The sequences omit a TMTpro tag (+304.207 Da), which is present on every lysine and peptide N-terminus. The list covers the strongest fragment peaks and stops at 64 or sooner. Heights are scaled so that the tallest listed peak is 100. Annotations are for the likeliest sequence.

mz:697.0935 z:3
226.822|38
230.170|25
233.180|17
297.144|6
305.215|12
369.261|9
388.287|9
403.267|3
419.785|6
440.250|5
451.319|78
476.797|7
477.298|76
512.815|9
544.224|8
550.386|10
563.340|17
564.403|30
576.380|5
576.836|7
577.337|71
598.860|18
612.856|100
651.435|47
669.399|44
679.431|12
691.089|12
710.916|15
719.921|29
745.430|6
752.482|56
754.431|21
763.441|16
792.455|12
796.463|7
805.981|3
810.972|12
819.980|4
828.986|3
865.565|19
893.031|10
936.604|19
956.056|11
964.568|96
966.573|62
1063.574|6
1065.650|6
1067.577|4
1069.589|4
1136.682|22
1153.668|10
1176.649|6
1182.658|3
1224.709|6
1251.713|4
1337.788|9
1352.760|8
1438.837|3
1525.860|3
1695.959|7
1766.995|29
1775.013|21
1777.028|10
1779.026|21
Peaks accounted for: 451.32: y1 +K, 564.40: y2 +L, 651.44: y3 +S, 752.48: y4 +T, 865.57: y5 +L, 936.60: y6 +A, 1065.65: y7 +E, 1136.68: y8 +A, 1251.71: y9 +D, 1352.76: y10 +T, 369.26: b1²⁺ +K, 419.79: b2²⁺ +T, 477.30: b3²⁺ +D, 512.82: b4²⁺ +A, 1153.67: b5 +E, 577.34: b5²⁺, 1224.71: b6 +A, 612.86: b6²⁺, 1337.79: b7 +L, 669.40: b7²⁺, 1438.84: b8 +T, 719.92: b8²⁺, 1525.86: b9 +S, 763.44: b9²⁺, 819.98: b10²⁺ +L, 710.92: b8-H2O²⁺, 754.43: b9-H2O²⁺, 810.97: b10-H2O²⁺, 691.09: precursor-H2O³⁺, 305.22: whole tag
Shortlist:
* KTDAEALTSLK (confidence 99%)
Mods: only the fixed ones
Molecular formula: C74[13C]21H164N16[15N]6O28
Calculated mass: 2088.2612 Da
Bond coverage: 10 of 10
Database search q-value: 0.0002
Protein: Chalcone isomerase domain-containing protein (Bd1761, Q6MM80)
Position in protein: 104-114
Species: Bdellovibrio bacteriovorus
Measured neutral mass: 2088.259 Da

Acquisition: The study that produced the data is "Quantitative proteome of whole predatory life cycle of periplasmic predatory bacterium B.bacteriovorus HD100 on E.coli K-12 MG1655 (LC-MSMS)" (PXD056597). Origin (species): Bdellovibrio bacteriovorus HD100. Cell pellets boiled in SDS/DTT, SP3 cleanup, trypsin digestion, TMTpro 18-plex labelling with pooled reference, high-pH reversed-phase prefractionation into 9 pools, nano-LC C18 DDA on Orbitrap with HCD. Sample details: strain: HD100 and K-12 MG1655; material: cell pellet; genotype: wild type; medium: Ca/HEPES buffer. Proteins were cut into peptides with trypsin. Measurements were performed with Orbitrap Fusion Lumos as the instrument.